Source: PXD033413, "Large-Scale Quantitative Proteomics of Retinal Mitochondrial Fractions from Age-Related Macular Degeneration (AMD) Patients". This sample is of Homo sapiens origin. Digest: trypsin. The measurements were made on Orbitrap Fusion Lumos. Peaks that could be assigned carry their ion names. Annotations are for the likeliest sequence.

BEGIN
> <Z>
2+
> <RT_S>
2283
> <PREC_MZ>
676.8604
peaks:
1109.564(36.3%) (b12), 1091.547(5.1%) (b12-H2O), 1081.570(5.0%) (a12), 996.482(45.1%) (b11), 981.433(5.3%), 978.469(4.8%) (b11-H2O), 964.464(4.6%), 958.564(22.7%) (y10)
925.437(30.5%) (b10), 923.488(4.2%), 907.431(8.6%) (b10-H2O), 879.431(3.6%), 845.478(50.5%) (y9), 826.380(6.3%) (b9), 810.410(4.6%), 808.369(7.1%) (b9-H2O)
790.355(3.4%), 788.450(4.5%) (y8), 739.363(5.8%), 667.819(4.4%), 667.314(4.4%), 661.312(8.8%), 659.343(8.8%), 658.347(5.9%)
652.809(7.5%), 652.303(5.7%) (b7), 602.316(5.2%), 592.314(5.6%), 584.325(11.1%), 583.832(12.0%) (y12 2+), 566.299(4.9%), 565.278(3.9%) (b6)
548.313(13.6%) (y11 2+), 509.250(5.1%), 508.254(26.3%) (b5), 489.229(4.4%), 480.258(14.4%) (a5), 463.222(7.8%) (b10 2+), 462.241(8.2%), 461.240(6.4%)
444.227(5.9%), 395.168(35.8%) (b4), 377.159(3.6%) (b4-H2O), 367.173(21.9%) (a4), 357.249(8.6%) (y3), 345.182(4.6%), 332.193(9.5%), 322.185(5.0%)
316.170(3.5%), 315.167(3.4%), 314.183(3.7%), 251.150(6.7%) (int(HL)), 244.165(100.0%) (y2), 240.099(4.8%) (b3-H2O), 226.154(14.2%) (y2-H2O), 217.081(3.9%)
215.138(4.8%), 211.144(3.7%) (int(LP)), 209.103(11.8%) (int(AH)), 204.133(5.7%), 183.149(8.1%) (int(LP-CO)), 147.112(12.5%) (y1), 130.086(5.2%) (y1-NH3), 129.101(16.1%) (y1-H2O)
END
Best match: ADAHLGSSSVALPK
Estimated confidence: 0.99
Next best: -
Backbone bonds with an ion: 11 of 13
Organism: Homo sapiens
Observed mass: 1351.706 Da